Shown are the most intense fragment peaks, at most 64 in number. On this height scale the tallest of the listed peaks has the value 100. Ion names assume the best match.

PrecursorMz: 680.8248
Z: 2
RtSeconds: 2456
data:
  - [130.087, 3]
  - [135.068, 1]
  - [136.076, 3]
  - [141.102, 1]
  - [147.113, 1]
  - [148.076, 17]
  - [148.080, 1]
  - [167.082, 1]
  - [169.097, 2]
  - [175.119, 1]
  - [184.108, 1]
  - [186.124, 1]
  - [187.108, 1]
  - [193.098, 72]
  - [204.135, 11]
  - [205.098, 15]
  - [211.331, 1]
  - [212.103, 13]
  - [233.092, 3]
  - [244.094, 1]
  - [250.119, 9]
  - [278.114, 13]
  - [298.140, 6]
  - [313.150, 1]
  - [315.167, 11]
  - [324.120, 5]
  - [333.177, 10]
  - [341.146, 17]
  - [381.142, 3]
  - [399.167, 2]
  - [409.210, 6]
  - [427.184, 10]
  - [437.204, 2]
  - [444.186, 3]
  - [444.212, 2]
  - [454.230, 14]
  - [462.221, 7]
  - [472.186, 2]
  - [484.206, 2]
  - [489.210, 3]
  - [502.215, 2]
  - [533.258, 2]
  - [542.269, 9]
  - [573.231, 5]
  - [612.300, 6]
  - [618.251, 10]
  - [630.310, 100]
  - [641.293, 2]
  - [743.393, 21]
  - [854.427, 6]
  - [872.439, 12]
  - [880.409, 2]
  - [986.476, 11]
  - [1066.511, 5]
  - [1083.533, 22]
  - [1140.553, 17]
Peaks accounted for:
  130.087 y1-NH3
  136.076 imm(Y)
  141.102 internal-PA-CO
  147.113 y1
  169.097 internal-PA
  184.108 internal-PN-CO
  186.124 y2-H2O
  187.108 y2-NH3
  193.098 a1
  204.135 y2
  212.103 internal-PN
  244.094 internal-NE
  250.119 a2
  278.114 b2
  298.140 internal-PAE
  315.167 y3-H2O
  333.177 y3
  341.146 internal-PNE
  427.184 internal-PAEE
  444.212 y4-H2O
  454.230 internal-PNEL
  462.221 y4
  472.186 b4-NH3
  484.206 internal-PAEEG
  489.210 b4
  533.258 y5
  542.269 y10++
  612.300 y6-H2O
  618.251 b5
  630.310 y6
  743.393 y7
  854.427 y8-H2O
  872.439 y8
  986.476 y9
  1066.511 y10-NH3
  1083.533 y10
  1140.553 y11
Call: (cam)-YGPNELPAEEGK [85%]
Theoretical neutral mass: 1359.6307 Da
Precursor mass error: +3.2 ppm
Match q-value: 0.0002
Source protein: Sarcoplasmic/endoplasmic reticulum calcium ATPase 1 (Atp2a1, Q8R429)

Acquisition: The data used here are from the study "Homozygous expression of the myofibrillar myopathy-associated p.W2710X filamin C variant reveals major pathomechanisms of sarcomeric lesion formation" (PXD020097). The sample is from Mus musculus. Experimental condition: material: soleus muscle fiber sarcoplasm, laser-microdissected; extract: tryptic digest. The protease here was trypsin. Acquisition was done on Q Exactive.